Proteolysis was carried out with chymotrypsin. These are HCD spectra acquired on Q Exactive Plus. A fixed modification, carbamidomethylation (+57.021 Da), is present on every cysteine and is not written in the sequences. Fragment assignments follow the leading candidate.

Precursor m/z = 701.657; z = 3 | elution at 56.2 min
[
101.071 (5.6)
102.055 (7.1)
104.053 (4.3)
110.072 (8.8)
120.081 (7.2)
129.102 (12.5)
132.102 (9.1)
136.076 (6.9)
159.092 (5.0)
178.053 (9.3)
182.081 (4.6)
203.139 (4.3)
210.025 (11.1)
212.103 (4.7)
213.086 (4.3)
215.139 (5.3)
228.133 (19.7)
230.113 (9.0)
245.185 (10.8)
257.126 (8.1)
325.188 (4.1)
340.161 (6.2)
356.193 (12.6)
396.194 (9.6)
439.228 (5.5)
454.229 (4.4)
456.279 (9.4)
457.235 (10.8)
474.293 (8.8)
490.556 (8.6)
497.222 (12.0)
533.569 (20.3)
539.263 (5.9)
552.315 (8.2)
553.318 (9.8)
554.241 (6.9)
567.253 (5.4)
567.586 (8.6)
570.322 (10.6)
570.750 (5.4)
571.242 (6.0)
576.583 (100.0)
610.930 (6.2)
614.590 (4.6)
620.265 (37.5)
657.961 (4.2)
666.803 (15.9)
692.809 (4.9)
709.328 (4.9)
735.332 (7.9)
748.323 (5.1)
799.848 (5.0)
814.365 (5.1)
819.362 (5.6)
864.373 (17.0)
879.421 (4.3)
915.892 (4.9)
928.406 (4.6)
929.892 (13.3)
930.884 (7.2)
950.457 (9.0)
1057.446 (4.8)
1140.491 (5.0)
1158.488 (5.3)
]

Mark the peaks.
132.102: y1
245.185: y2
396.194: b6++
497.222: b8++
554.241: b9++
666.803: b11++
735.332: b12++
799.848: b13++
864.373: b14++
929.892: b15++
340.161: internal NPQ
101.071: Imm-Q
102.055: Imm-E
104.053: Imm-M
110.072: Imm-H
136.076: Imm-Y

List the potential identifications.
RREAYDSDNPQHEEMLL
Confidence: high
Also possible: nothing close

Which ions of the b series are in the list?
b6, b8, b9, b11, b12, b13, b14 and b15.